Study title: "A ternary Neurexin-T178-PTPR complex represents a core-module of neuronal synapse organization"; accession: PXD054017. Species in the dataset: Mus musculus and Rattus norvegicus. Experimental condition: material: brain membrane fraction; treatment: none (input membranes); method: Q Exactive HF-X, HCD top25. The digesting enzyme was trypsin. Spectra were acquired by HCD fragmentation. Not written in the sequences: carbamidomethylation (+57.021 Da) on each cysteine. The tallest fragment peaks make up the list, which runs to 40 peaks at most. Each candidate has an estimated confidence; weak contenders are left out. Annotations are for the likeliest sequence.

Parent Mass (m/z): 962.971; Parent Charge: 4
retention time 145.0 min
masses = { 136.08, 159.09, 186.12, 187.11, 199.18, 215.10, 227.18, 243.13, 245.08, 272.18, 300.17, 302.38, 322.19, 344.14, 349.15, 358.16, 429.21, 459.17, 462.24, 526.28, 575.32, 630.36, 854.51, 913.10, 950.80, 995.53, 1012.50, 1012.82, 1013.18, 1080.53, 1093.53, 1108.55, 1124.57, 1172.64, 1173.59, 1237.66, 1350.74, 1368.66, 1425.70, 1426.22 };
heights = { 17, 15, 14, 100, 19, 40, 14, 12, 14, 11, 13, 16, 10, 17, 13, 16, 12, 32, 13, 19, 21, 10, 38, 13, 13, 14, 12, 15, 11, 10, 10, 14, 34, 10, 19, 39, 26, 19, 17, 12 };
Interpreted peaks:
y5: 630.36
y10: 1172.64
y20(2+): 1108.55
y24(2+): 1368.66
y26(3+) +WL: 1012.50
b2 +N[+0.9840]V: 215.10
b3 +E: 344.14
b4 +D: 459.17
y3-NH3(2+): 186.12
y4-NH3(2+): 243.13
a2: 187.11
int ED: 245.08
int LW-CO: 272.18
int LW: 300.17
int HLA: 322.19
int EDI: 358.16
int ELW: 429.21
immonium Y: 136.08
immonium W: 159.09
y26(3+) isotope: 1012.82
Candidate sequences: {"N[+0.9840]VEDIELWLYEVEGHLASDDYGKDLTNVQNLQK": 0.85, "something unlisted": 0.15}
PTMs: deamidation on N1
Chemical formula: C170H258N42O60
Theoretical neutral mass: 3847.8428 Da
Matched intensity: 52%
Bonds covered: 8 of 32
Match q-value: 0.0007
Observed mass: 3847.855 Da
Order not shown by the fragments: N1-V2, I5-L7, W8-L9, Y10-E13, G14-K23, D24-V28, Q29-K33